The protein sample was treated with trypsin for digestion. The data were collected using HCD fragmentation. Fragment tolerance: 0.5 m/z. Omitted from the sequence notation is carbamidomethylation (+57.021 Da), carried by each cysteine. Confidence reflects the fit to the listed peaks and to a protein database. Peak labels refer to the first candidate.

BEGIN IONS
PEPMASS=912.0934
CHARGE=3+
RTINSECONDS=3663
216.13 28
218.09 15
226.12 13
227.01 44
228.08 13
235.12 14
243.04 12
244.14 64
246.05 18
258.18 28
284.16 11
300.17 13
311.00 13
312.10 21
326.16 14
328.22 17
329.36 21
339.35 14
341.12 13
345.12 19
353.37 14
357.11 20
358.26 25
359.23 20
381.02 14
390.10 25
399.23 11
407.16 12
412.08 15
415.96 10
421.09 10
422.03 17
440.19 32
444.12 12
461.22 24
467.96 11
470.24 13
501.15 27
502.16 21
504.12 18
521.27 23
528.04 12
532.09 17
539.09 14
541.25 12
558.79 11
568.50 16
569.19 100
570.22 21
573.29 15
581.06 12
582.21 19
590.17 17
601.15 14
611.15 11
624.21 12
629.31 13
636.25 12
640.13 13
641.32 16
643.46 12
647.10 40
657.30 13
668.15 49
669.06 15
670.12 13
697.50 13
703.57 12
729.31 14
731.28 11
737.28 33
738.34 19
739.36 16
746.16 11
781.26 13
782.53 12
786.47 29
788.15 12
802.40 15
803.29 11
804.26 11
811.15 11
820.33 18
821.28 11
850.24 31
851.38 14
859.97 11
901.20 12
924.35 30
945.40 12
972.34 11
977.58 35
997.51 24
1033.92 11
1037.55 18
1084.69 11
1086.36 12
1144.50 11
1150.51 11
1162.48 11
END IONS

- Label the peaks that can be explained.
  - 569.19: b5
- 244.14: y2
- 668.15: b6
- 977.58: y16²⁺
- 737.28: y6
- 440.19: b4
- 850.24: y7
- 358.26: y3
- 997.51: y8
- 521.27: y4
- 570.22: b5 M+1
- 312.10: b3
- 738.34: y6 M+1
- 669.06: b6 M+1
- 851.38: y7 M+1
- 341.12: y3-NH3
- 226.12: y2-H2O
- 636.25: y5
- 1033.92: y17²⁺
- 1144.50: y9
- 284.16: a3

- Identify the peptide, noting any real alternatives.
  (-17.03)-QLSQEVIPEYAADYM(+15.99)FITDYNPK [high, 99%]

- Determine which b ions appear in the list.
  b3, b4, b5 and b6.

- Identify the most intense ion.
  Identity of m/z 569.19: b5 - the first 5 residues (QLSQE), charge 1+.

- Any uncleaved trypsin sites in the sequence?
  Missed cleavages: none.

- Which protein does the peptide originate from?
  Iron(3+)-hydroxamate-binding protein YxeB (yxeB, P54941), residues 237 to 259.